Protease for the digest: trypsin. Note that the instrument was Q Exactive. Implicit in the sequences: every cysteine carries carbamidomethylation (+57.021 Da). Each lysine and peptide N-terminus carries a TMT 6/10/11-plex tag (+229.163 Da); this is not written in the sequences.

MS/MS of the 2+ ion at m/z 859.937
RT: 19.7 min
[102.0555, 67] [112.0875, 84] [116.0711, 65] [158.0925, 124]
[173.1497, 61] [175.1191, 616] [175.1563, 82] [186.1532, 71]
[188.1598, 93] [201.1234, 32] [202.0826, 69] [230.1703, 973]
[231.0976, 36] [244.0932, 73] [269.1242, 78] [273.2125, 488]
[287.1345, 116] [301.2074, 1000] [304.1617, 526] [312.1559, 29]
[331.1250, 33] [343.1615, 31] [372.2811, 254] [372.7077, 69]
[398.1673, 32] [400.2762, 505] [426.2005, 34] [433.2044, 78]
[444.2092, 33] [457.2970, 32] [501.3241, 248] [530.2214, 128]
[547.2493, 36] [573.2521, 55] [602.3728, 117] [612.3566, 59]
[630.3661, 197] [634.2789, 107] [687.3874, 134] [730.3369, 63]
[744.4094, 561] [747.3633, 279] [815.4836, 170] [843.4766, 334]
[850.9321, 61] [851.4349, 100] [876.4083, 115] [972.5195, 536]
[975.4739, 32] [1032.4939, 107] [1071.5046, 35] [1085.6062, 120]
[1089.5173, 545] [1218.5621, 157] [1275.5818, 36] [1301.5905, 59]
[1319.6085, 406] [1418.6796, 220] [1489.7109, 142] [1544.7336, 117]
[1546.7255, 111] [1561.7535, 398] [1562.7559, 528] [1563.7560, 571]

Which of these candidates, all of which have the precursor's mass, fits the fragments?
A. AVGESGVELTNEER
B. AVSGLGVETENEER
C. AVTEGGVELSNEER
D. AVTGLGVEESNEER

C
Count of matched b and y ions: 10 for A, 9 for B, 22 for C and 13 for D.

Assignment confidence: 99%
What each peak is:
102.06 Imm-E
112.09 Imm-R-17
158.09 y1-17
175.12 y1
201.12 internal-VT
202.08 internal-SN
230.17 tag ion
231.10 internal-TE
244.09 internal-NE
273.21 a1
287.13 y2-17
301.21 b1
304.16 y2
331.13 internal-SNE
343.16 internal-EGGV
372.28 a2
400.28 b2
433.20 y3
444.21 internal-ELSN
501.32 b3
530.22 y4-17
547.25 y4
602.37 a4
612.36 b4-18
630.37 b4
634.28 y5
687.39 b5
730.34 y6-17
744.41 b6
747.36 y6
815.48 a7
843.48 b7
850.93 prec-18^2+
851.43 prec-17^2+
876.41 y7
972.52 b8
975.47 y8
1032.49 y9
1071.50 y10-18
1085.61 b9
1089.52 y10
1218.56 y11
1301.59 y12-18
1319.61 y12
1418.68 y13